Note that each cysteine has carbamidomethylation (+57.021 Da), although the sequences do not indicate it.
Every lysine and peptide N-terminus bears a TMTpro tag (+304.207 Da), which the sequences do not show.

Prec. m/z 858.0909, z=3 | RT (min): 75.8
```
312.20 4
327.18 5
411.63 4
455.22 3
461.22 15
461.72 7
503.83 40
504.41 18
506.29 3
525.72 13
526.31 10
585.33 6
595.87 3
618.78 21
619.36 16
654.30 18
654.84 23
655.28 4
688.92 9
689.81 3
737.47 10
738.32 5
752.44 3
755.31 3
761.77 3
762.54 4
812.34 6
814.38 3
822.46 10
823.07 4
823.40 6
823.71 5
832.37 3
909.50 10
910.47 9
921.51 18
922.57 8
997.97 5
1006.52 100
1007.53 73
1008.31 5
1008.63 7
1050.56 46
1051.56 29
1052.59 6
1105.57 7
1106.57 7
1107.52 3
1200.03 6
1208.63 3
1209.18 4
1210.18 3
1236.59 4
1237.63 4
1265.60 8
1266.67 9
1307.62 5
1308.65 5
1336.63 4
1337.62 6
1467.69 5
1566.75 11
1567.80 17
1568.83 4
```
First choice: GPYEAVEWACVPPGGISGEHR 99%
Calculated monoisotopic mass: 2571.2501 Da
Error: +0.3 ppm
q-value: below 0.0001
Species: Streptomyces formicae
Neutral mass: 2571.251 Da
Explained peaks: 312.20 y2, 585.33 y5, 755.31 y7, 812.34 y8, 909.50 y9, 455.22 y9(2+), 1006.52 y10, 503.83 y10(2+), 1105.57 y11, 1265.60 y12, 1336.63 y13, 822.46 b5, 921.51 b6, 461.22 b6(2+), 1050.56 b7, 525.72 b7(2+), 1236.59 b8, 618.78 b8(2+), 1307.62 b9, 654.30 b9(2+), 1467.69 b10, 1566.75 b11, 832.37 b12(2+), 737.47 y7-H2O, 1208.63 a8, 922.57 b6 iso1, 1007.53 y10 iso1, 1051.56 b7 iso1, 1308.65 b9 iso1

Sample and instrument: This one is from Streptomyces formicae. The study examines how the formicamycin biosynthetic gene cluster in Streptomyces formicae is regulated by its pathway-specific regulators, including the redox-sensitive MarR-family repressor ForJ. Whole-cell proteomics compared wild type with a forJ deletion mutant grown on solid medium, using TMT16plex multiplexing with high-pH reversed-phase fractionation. The sample: material: whole-cell biomass; medium: SFM agar; time: 5 days growth. Proteins were subjected to digestion with trypsin. MS2 spectra: CID, acquired on Orbitrap Eclipse. Fragment masses are of low resolution, good to about 0.5 m/z.